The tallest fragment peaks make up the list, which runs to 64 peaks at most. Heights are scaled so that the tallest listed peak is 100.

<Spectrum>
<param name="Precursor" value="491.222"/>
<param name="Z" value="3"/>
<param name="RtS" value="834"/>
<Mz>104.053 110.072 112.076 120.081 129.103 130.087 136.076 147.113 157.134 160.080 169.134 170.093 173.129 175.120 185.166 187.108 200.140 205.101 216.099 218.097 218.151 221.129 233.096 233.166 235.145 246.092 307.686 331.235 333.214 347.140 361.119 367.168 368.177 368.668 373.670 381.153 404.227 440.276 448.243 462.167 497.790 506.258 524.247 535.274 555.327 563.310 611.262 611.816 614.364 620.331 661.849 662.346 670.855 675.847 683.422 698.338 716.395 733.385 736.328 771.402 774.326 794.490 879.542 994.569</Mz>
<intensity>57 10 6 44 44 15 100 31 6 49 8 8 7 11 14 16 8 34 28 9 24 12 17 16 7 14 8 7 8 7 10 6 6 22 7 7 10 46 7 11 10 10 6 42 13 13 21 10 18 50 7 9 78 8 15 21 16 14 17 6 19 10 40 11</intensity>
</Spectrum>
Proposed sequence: MVHGGEYYSDSVK (99%)
Modified residues: none
Calculated mass: 1470.6449 Da
Backbone bonds with an ion: 7 of 12
Measured neutral mass: 1470.644 Da
Order not fixed by the main ion series: M1-H3, G4-E6, S11-V12
Interpreted peaks:
147.11,y1
333.21,y3
448.24,y4
535.27,y5
698.34,y6
368.18,b3
611.26,b6
774.33,b7
129.10,y1-H2O
130.09,y1-NH3
736.33,prec++
381.15,internal HGGE
104.05,imm. M
110.07,imm. H
136.08,imm. Y

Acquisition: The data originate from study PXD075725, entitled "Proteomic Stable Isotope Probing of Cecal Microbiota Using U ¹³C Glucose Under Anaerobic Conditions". Proteins extracted from anaerobic cultures, FASP trypsin digestion (30 kDa filters), desalted; 1 µg peptides on XSelect CSH C18 nanoLC, 90 min gradient, Orbitrap Fusion DDA, HCD MS2 at 30,000 resolution, 5 m/z isolation window. Conditions of this sample: organism: mouse cecal microbiota; treatment: 100% U-13C glucose labelling; medium: deoxygenated M9 medium with 0.3 g/L sodium thioglycolate; setting: anaerobic incubation. For digestion, trypsin was used. Measured on Orbitrap Fusion Lumos (HCD).